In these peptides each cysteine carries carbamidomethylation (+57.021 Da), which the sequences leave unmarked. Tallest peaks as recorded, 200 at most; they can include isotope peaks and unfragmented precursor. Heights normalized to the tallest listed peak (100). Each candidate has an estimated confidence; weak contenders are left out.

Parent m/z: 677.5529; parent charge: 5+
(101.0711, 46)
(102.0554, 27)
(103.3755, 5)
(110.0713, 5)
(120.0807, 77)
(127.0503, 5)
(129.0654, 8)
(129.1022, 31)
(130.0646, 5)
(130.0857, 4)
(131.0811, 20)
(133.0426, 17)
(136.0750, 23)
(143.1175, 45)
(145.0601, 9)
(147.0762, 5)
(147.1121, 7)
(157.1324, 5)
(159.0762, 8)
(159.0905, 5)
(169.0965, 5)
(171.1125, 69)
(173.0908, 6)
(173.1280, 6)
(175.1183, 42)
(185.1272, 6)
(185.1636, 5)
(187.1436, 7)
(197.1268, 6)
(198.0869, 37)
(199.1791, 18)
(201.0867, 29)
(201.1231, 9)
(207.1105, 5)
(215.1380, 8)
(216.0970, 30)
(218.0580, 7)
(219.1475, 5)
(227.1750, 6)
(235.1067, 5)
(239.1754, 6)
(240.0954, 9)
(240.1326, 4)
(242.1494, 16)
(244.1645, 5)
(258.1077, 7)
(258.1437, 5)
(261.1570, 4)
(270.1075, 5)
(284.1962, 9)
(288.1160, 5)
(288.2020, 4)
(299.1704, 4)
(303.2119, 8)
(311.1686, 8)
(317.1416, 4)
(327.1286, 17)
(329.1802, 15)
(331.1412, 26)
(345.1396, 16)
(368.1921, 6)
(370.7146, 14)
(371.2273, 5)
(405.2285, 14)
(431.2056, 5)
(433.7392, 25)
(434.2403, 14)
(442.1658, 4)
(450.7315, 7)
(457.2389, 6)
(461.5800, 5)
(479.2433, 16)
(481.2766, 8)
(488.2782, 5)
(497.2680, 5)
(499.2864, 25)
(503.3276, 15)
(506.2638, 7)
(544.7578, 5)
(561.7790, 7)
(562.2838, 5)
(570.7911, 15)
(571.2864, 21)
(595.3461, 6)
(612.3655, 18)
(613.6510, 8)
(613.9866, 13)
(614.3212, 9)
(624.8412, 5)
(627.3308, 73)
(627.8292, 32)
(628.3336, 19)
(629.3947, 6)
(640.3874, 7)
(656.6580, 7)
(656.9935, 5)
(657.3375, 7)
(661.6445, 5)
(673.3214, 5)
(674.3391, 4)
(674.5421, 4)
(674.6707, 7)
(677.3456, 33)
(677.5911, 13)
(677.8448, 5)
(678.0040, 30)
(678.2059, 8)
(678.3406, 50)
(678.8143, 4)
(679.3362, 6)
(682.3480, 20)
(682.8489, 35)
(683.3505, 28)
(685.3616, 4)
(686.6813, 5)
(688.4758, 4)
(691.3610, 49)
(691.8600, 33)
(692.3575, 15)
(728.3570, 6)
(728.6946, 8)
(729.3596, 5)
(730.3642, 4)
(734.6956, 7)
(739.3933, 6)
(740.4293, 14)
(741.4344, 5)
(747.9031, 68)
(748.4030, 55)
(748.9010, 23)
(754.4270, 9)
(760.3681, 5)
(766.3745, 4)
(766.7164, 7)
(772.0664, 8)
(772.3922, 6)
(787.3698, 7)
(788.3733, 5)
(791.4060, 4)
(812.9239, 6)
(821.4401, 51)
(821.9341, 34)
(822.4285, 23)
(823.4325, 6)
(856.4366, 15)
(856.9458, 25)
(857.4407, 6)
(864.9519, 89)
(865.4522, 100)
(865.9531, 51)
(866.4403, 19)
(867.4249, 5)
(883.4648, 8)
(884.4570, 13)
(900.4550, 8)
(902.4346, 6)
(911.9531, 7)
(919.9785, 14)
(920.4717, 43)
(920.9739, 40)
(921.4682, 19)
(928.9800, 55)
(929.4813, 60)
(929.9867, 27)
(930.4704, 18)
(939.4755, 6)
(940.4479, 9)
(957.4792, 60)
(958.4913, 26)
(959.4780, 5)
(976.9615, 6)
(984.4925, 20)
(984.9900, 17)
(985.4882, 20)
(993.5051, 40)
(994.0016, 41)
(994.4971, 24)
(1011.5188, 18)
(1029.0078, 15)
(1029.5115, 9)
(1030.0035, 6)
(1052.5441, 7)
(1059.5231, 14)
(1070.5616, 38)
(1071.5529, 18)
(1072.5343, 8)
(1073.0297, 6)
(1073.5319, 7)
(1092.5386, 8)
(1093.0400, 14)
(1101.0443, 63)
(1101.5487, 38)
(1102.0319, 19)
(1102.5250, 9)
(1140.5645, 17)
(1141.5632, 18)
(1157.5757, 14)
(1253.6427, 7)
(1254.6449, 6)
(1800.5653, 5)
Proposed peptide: VALSQLQCGLLGSAEQSFLQLEQENHSLKR - firm, 99%
Elemental formula: C145H239N43O48S
Calculated monoisotopic mass: 3382.7303 Da
Precursor mass error: -0.7 ppm
Intensity explained: 74%
Backbone bonds with an ion: 27 of 29
Source protein: Coiled-coil domain-containing protein 188 (CCDC188, H7C350)
Location: 146-175
Precursor neutral mass: 3382.728 Da
Order not fixed by the main ion series: V1-A2, S27-L28
Fragment matches: Imm-Q at 101.0711 | Imm-E at 102.0554 | Imm-H at 110.0713 | Imm-F at 120.0807 | internal GS-H2O at 127.0503 | internal SA-CO at 131.0811 | Imm-C(cam) at 133.0426 | a2 at 143.1175 | internal GS at 145.0601 | internal AL-CO at 157.1324 | internal SA at 159.0762 | b2 at 171.1125 | internal AE-CO at 173.0908 | internal LS-CO at 173.1280 | y1 at 175.1183 | internal AL at 185.1272 | internal SQ-H2O at 198.0869 | internal LL-CO at 199.1791 | internal AE at 201.0867 | internal LS at 201.1231 | internal SF-CO at 207.1105 | internal SQ at 216.0970 | internal CG at 218.0580 | internal LL at 227.1750 | internal SF at 235.1067 | internal EQ-H2O at 240.0954 | internal LGS-H2O at 240.1326 | internal QL at 242.1494 | internal EQ at 258.1077 | internal LGS at 258.1437 | internal FL at 261.1570 | internal SAE-H2O at 270.1075 | b3 at 284.1962 | internal SAE at 288.1160 | y2 at 303.2119 | internal LSQ-H2O at 311.1686 | internal EQS-H2O at 327.1286 | internal LSQ at 329.1802 | internal CGL at 331.1412 | internal EQS at 345.1396 | b4 at 371.2273 | internal SQLQ at 457.2389 | b5-H2O at 481.2766 | y8-H2O^2+ at 497.2680 | b5 at 499.2864 | y4 at 503.3276 | y8^2+ at 506.2638 | y9-H2O^2+ at 561.7790 | y9-H2O^2+ M+1 at 562.2838 | y9^2+ at 570.7911 | b6-NH3 at 595.3461 | b6 at 612.3655 | y10^2+ at 627.3308 | y10^2+ M+1 at 627.8292 | y10^2+ M+2 at 628.3336 | y5 at 640.3874 | y11-H2O^2+ at 682.3480 | y11-NH3^2+ at 682.8489 | y11-NH3^2+ M+1 at 683.3505 | y11^2+ at 691.3610 | y11^2+ M+1 at 691.8600 | y11^2+ M+2 at 692.3575 | y12-NH3^2+ at 739.3933 | b7 at 740.4293 | b7 M+1 at 741.4344 | y12^2+ at 747.9031 | y12^2+ M+1 at 748.4030 | y12^2+ M+2 at 748.9010 | y6 at 754.4270 | y20^3+ at 772.0664 | y13-NH3^2+ at 812.9239 | y13^2+ at 821.4401 | y14-NH3^2+ at 856.4366 | y14-NH3^2+ M+1 at 856.9458 | y14-NH3^2+ M+2 at 857.4407 | y14^2+ at 864.9519 | y14^2+ M+1 at 865.4522 | y14^2+ M+2 at 865.9531 | y7-NH3 at 866.4403 | y7 at 883.4648 | b8 at 900.4550 | y15-H2O^2+ at 919.9785 | y15-NH3^2+ at 920.4717 | y15-NH3^2+ M+1 at 920.9739 | y15-NH3^2+ M+2 at 921.4682 | y15^2+ at 928.9800 | a9 at 929.4813 | b9-H2O at 939.4755 | b9-NH3 at 940.4479 | b9 at 957.4792 | y16-H2O^2+ at 984.4925 | y16-H2O^2+ M+1 at 984.9900 | y16-H2O^2+ M+2 at 985.4882 | y16^2+ at 993.5051 | y16^2+ M+1 at 994.0016 | y16^2+ M+2 at 994.4971 | y8 at 1011.5188 | y17^2+ at 1029.0078 | y17^2+ M+1 at 1029.5115 | b10-H2O at 1052.5441 | b10 at 1070.5616 | y18^2+ at 1072.5343 | y18^2+ M+1 at 1073.0297 | y18^2+ M+2 at 1073.5319 | y19-NH3^2+ at 1092.5386 | y19-NH3^2+ M+1 at 1093.0400 | y19^2+ at 1101.0443 | y19^2+ M+1 at 1101.5487 | y9 at 1140.5645 | y9 M+1 at 1141.5632 | y20^2+ at 1157.5757 | y10 at 1253.6427 | y10 M+1 at 1254.6449

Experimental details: Sample: Homo sapiens. Proteins were subjected to digestion with trypsin. Peptides were fragmented with HCD.